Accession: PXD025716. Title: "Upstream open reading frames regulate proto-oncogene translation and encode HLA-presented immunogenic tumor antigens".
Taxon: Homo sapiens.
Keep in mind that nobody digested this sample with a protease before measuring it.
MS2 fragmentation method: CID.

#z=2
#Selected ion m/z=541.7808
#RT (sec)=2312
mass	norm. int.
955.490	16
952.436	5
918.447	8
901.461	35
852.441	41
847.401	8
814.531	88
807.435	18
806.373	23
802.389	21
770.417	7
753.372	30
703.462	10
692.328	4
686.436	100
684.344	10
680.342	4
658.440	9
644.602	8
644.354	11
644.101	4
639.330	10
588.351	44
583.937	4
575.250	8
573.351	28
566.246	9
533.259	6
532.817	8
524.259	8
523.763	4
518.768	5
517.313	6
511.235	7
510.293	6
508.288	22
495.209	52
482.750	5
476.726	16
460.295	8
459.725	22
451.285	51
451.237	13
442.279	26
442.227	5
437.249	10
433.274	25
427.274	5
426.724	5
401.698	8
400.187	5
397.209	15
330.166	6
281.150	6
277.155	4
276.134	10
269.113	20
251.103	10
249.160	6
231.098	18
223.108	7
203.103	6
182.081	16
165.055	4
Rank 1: FQKLAPSEY
Match probability: 0.98
Formula: C51H75N11O15
Precursor error: +2.4 ppm
Backbone bonds with an ion: 4 of 8
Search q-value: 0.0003
Protein match: Endoplasmic reticulum resident protein 44 (ERP44, Q9BS26)
Protein positions: 387-395
Taxon: Homo sapiens
Observed mass: 1081.547 Da
Order taken from the database: F1-Q2, K3-L4, P6-E8
Labelled peaks: [(182.081, "y1"), (495.209, "y4"), (566.246, "y5"), (276.134, "b2"), (517.313, "b4"), (588.351, "b5")]
Further peaks fit a co-eluting peptide: GRVFIIKSY/2 at m/z 541.82, with y2 269.113, y3 397.209, y4 510.293, b5 573.351, b6 686.436, b7 814.531